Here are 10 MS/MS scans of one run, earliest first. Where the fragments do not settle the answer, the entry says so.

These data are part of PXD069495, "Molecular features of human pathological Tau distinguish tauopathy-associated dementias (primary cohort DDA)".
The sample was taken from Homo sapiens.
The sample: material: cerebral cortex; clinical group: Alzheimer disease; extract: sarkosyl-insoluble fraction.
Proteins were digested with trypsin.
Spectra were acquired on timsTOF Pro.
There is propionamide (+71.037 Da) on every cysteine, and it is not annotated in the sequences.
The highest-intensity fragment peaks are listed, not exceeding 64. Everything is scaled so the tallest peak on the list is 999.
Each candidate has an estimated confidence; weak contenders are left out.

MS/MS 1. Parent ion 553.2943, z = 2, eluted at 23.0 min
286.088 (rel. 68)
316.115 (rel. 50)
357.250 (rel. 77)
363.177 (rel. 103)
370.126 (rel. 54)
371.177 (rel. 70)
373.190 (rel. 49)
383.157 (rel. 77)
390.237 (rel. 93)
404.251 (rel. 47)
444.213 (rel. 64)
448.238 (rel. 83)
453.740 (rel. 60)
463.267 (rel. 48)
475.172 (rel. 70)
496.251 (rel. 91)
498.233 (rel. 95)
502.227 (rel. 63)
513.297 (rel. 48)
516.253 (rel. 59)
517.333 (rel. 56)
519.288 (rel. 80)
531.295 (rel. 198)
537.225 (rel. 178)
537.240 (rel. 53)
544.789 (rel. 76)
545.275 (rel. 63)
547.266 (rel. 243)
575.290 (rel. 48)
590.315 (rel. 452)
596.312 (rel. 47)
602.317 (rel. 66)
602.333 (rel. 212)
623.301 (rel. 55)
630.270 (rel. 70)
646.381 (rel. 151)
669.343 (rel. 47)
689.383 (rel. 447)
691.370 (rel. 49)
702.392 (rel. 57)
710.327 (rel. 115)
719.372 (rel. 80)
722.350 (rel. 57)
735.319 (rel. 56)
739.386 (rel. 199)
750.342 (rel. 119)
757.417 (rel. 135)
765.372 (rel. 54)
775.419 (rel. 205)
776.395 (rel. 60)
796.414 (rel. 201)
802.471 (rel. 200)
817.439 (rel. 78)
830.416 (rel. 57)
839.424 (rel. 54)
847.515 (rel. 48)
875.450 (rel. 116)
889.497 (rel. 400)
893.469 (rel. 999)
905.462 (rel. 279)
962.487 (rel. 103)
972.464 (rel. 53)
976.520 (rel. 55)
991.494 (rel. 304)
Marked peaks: no ion series assigned
Putative IDs: no reliable match

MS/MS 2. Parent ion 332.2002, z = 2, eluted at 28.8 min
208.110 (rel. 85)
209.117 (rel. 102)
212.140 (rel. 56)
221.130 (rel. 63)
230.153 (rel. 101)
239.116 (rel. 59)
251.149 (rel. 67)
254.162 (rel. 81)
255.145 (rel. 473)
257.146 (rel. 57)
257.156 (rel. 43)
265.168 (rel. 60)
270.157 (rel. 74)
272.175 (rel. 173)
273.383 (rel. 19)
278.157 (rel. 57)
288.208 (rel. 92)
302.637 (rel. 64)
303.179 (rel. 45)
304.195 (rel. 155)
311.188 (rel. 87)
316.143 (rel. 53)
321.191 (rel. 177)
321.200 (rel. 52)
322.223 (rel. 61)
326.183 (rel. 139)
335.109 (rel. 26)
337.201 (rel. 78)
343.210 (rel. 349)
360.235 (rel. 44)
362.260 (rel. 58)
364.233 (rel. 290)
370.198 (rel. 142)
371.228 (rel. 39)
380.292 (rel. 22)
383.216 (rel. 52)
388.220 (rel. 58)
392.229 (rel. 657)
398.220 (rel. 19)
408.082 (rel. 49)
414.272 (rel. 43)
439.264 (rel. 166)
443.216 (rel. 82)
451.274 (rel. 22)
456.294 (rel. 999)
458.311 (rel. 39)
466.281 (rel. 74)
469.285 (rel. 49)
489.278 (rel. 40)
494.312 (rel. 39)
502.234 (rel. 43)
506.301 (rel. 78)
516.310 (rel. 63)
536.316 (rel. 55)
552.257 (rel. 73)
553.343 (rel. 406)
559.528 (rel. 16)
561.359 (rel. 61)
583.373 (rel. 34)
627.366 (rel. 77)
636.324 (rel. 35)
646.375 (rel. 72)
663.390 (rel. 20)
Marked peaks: no ion series assigned
Putative IDs: not identified

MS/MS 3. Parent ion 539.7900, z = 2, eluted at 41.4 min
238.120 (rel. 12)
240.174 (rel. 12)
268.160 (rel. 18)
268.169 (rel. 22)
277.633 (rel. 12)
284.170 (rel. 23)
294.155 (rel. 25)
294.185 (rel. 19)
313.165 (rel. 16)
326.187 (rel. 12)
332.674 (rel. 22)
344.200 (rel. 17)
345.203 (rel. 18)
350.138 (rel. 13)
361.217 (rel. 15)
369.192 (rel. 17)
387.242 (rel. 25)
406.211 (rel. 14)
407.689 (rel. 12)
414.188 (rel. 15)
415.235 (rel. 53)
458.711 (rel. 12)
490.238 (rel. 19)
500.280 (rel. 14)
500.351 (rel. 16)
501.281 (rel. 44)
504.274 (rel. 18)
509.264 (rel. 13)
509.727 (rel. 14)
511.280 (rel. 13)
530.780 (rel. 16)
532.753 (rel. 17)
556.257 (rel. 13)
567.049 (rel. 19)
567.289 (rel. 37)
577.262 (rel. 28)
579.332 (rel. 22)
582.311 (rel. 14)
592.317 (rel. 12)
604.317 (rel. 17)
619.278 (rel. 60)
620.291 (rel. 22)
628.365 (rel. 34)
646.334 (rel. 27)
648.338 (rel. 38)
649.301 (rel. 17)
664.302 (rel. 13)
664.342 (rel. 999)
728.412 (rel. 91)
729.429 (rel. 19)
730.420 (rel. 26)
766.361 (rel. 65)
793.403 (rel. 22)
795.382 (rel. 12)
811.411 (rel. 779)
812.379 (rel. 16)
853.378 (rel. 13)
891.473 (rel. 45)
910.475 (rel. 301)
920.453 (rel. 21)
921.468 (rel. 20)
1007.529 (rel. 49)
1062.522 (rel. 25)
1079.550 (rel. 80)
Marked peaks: no ion series assigned
Putative IDs: none found

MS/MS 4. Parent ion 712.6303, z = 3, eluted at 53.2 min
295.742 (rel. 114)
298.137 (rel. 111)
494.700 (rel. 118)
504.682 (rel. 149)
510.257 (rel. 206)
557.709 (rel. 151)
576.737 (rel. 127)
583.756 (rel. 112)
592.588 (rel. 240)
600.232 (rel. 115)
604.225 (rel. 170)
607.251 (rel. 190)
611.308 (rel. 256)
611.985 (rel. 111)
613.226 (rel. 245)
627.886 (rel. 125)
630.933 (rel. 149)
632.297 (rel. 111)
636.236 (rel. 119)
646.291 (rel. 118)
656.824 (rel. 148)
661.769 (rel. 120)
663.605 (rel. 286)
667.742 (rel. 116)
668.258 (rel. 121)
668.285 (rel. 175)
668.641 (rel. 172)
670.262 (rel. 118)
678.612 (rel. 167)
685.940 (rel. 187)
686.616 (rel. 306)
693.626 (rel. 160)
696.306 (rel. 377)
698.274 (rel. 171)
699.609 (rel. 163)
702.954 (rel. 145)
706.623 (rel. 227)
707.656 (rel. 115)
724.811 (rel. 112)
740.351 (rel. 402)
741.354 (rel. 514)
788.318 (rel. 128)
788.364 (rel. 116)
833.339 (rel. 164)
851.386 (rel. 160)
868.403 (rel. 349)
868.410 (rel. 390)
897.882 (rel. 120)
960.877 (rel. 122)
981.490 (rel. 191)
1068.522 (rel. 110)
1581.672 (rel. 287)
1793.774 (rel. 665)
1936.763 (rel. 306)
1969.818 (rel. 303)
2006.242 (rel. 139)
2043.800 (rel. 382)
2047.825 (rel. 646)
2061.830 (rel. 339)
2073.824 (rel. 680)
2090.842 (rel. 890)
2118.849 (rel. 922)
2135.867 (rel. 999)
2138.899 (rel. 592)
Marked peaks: no ion series assigned
Putative IDs: no confident match

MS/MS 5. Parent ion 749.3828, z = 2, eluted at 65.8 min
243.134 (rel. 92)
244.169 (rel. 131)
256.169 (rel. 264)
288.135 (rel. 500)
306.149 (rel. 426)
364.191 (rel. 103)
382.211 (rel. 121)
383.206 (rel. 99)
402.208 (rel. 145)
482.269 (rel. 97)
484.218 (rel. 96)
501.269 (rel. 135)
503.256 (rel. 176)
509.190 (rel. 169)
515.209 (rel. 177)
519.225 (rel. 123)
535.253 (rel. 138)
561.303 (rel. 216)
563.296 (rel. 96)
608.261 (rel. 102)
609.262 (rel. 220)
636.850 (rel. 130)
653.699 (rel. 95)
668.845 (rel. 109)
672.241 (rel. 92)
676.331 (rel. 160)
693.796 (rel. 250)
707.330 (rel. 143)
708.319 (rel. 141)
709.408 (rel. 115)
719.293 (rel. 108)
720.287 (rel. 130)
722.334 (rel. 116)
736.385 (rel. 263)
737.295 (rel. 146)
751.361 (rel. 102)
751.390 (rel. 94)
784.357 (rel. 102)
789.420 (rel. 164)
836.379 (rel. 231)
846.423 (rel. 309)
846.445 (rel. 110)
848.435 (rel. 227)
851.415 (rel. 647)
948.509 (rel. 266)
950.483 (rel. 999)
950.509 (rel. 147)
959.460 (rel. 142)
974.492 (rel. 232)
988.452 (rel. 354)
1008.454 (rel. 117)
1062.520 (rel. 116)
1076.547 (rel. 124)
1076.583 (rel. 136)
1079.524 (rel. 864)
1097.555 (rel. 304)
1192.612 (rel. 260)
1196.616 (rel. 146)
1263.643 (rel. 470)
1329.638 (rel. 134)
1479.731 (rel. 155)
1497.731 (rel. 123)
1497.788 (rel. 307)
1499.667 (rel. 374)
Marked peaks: no ion series assigned
Putative IDs: unknown

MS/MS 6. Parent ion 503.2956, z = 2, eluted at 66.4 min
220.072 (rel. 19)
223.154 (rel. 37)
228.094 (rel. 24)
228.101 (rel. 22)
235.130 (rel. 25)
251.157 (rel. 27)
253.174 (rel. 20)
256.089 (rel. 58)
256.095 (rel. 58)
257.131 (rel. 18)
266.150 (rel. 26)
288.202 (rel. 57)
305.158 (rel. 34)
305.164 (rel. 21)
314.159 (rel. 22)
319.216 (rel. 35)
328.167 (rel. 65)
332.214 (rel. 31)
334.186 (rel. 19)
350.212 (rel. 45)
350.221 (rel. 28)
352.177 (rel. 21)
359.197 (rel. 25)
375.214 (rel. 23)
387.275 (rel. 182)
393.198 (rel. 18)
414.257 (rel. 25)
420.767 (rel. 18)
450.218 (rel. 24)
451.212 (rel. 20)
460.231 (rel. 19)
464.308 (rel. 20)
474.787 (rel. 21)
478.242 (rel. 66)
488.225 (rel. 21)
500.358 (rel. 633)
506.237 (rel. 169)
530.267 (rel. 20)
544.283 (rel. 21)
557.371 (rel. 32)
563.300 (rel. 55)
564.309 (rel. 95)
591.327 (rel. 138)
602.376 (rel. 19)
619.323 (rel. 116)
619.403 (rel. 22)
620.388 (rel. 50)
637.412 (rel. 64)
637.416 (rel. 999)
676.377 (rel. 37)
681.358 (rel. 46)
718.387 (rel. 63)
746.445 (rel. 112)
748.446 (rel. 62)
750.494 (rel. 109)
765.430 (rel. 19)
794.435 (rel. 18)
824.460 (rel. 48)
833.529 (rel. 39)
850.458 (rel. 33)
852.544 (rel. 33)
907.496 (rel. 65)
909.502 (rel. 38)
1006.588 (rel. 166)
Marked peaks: no ion series assigned
Putative IDs: unknown

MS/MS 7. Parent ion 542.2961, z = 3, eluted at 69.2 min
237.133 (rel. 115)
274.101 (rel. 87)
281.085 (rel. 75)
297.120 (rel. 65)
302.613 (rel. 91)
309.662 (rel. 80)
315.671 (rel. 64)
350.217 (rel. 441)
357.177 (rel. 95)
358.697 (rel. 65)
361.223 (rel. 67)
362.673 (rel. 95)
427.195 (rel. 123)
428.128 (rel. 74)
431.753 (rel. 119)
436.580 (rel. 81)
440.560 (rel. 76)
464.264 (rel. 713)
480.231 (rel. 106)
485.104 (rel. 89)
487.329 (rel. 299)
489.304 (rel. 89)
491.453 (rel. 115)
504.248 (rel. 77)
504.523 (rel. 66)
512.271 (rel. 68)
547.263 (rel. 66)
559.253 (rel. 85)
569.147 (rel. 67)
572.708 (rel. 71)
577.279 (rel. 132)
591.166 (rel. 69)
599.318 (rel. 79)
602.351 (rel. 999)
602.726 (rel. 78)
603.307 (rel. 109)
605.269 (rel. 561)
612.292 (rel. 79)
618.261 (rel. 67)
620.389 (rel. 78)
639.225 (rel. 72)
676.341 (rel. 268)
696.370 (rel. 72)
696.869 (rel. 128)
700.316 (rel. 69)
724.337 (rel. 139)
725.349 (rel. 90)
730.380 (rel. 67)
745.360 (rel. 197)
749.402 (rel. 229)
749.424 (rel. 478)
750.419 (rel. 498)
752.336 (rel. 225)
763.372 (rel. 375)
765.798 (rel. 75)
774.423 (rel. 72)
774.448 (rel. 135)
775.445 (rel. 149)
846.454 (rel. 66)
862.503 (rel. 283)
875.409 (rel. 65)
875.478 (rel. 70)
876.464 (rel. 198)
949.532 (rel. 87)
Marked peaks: no ion series assigned
Putative IDs: not identified

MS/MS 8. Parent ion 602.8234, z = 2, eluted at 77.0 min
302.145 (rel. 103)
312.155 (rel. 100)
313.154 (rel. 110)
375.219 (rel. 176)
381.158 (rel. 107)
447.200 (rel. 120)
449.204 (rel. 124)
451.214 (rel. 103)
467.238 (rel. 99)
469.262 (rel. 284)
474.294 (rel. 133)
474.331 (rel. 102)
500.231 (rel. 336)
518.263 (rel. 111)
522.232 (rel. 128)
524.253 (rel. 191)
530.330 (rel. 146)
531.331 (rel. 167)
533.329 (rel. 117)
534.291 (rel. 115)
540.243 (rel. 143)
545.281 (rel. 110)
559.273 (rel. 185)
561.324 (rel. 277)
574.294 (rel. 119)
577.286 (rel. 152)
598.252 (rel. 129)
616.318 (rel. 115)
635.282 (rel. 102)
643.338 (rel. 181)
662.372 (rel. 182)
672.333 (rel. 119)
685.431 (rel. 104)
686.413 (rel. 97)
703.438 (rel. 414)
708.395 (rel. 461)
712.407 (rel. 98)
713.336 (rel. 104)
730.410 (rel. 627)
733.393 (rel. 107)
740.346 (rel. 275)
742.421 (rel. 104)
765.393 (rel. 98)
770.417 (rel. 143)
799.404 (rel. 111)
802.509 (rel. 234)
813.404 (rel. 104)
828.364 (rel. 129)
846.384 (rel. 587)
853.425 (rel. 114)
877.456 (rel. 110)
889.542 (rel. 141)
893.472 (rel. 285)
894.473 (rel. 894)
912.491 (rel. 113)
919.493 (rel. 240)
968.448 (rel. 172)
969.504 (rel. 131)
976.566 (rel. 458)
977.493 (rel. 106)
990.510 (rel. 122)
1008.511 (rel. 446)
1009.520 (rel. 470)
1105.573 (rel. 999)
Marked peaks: no ion series assigned
Putative IDs: unknown

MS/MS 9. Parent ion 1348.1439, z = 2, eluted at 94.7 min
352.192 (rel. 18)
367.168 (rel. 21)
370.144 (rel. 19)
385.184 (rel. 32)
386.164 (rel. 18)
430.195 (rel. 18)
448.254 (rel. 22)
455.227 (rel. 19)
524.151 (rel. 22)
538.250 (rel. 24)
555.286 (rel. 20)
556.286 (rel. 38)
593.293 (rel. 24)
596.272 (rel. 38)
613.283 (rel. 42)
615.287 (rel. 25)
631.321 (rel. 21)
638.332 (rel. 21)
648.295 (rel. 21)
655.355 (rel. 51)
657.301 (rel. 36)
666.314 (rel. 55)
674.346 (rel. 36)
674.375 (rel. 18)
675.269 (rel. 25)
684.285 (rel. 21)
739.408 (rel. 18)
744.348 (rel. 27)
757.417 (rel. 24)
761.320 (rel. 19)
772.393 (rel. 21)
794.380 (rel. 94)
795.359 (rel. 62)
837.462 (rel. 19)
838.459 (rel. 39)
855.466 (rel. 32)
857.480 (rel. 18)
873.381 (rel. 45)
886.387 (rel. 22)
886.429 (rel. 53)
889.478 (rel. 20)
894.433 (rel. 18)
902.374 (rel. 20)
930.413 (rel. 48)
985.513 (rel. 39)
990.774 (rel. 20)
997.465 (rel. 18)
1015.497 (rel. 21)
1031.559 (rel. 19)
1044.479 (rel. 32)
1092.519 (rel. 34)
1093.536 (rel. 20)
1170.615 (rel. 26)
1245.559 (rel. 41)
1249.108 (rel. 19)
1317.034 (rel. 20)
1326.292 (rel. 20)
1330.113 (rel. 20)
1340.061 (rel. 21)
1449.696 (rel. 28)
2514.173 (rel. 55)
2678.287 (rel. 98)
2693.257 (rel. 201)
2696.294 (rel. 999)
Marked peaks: no ion series assigned
Putative IDs: no confident match

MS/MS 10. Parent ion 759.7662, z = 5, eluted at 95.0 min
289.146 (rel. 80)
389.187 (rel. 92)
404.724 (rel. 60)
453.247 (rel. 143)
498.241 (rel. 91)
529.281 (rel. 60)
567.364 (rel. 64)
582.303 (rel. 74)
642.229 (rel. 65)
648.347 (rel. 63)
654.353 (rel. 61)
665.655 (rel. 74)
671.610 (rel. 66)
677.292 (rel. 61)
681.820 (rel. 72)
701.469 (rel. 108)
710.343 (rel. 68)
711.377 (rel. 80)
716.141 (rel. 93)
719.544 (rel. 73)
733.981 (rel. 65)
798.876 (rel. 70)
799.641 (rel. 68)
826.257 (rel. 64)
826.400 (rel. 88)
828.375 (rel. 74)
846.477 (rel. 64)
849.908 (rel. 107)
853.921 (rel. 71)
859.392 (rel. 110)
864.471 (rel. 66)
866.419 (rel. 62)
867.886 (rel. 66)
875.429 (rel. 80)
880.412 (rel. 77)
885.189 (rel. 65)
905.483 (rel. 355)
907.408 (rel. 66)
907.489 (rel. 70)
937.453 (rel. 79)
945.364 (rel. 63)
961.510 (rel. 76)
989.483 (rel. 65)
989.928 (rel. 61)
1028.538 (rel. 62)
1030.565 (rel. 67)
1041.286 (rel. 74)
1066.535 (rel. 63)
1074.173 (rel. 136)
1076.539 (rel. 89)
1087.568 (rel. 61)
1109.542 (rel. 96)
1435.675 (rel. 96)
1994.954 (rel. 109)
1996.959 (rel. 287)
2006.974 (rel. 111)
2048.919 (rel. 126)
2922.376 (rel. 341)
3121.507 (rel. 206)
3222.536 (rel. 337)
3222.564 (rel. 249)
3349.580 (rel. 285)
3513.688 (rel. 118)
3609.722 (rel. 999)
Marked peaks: no ion series assigned
Putative IDs: unidentified